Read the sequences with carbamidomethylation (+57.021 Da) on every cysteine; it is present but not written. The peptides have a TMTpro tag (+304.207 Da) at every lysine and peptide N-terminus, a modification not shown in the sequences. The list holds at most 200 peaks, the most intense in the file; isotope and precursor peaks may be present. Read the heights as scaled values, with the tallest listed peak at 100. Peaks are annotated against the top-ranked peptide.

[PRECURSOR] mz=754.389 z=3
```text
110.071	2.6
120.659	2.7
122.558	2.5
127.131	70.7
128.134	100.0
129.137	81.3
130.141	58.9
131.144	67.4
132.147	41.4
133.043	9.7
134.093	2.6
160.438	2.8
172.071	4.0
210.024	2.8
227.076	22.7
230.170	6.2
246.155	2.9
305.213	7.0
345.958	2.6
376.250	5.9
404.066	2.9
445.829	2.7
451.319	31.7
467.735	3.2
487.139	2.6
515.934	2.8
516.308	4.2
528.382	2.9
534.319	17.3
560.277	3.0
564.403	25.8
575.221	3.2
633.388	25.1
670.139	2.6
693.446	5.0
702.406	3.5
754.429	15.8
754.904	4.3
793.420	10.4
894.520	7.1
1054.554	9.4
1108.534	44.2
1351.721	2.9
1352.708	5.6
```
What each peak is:
127.131 reporter ion
128.134 reporter ion
129.137 reporter ion
130.141 reporter ion
131.144 reporter ion
132.147 reporter ion
133.043 imm C(cam)
172.071 GN internal
305.213 intact tag
376.250 b1
451.319 y1
516.308 b3-H2O
534.319 b3
564.403 y2
633.388 b4
693.446 y3
793.420 b5
894.520 y5
1054.554 y6
1108.534 b9
Best match: AGTVCSGNGVCSNELK
Reliability: 0.99
Could also be: none in contention
Modified residues: only the fixed ones; Monoisotopic mass: 2260.1437 Da; Share of listed intensity explained: 85%; Bonds covered: 10 of 15; Observed mass: 2260.145 Da

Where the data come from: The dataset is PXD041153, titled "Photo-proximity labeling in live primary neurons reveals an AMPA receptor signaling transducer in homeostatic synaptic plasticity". The sample was sourced from Rattus norvegicus. Sample conditions: material: primary neurons. Protein digestion was performed with trypsin. The data come from Orbitrap Exploris 480. Multiply charged fragments may be listed at their singly charged m/z, since the data were charge-deconvoluted.